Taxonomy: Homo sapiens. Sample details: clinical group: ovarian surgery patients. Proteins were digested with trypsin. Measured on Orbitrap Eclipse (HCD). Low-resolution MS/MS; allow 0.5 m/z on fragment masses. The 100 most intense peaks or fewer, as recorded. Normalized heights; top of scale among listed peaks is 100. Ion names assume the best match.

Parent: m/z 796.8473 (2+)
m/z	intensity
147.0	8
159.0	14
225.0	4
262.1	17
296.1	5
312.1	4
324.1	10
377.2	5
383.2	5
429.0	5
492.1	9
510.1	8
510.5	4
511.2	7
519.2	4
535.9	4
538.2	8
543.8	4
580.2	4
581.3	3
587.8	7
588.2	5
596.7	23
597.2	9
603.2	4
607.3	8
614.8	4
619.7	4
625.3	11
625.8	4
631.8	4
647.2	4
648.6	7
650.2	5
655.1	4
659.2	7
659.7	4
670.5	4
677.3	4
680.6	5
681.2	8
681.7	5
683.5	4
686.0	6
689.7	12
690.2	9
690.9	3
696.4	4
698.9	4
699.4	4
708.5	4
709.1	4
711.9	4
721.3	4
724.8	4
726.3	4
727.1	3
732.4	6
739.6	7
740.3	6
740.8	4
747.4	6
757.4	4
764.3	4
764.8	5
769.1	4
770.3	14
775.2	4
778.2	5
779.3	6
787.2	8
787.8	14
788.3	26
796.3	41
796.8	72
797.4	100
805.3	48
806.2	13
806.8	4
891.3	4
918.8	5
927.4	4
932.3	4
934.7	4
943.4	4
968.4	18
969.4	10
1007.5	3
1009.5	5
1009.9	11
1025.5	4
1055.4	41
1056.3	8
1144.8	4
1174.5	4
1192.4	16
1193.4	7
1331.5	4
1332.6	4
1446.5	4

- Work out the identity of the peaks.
  y1	147.0
y2	262.1
y3	377.2
y4	492.1
y7	805.3
y8	968.4
y9	1055.4
y10	1192.4
y10^2	596.7
y11^2	689.7
y12^2	740.3
b4	538.2
b5	625.3
b11	1331.5
b12	1446.5
y5-18	603.2
y10-18	1174.5
b3-18	383.2
b5-18	607.3
b6-18	770.3
parent-18^2	787.8
immonium W	159.0
y7+i	806.2
y8+i	969.4
y9+i	1056.3
y10+i	1193.4
b11+i	1332.6

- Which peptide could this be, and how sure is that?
    LTWHSYPSEDDDK (99%)

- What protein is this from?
  Chromobox protein homolog 1 (CBX1, P83916), residues 168 to 180.

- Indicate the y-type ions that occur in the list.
  y1, y2, y3, y4, y7, y8, y9, y10, y11 and y12.

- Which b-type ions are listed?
  b4, b5, b11 and b12.